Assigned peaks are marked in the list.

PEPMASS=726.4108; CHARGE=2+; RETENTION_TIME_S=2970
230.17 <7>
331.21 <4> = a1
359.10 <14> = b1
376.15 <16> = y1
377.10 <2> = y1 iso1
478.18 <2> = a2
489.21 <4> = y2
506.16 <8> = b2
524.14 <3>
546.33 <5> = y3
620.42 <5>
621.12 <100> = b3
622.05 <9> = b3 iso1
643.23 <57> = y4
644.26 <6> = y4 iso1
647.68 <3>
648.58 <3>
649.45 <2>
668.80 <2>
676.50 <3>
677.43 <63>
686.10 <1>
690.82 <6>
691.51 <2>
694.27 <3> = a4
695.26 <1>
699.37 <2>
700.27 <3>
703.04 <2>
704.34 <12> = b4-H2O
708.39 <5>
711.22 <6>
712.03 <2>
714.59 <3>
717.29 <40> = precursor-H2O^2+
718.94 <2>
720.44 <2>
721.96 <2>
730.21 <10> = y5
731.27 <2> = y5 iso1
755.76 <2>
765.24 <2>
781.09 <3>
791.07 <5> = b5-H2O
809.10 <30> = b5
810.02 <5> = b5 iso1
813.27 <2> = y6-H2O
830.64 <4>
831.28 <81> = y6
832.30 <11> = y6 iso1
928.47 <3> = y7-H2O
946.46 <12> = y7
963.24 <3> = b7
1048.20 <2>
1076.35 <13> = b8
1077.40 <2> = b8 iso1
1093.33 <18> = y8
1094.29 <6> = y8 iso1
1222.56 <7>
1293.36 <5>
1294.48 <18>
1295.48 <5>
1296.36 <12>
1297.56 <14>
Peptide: [TMT6plex]-EFDTSPGLK[TMT6plex]
Reliability: 0.99
Calculated mass: 1450.8073 Da; Matched intensity: 70%; From protein: Brefeldin A-inhibited guanine nucleotide-exchange protein 3 (Arfgef3, Q3UGY8); Residues: 1778-1786; Species: Mus musculus; Observed mass: 1450.807 Da

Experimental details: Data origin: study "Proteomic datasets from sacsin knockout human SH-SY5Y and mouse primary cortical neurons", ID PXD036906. Sample: Mus musculus. Protease: trypsin. Fragmentation technique: CID. Fragments were measured at unit resolution, so match them within 0.5 m/z.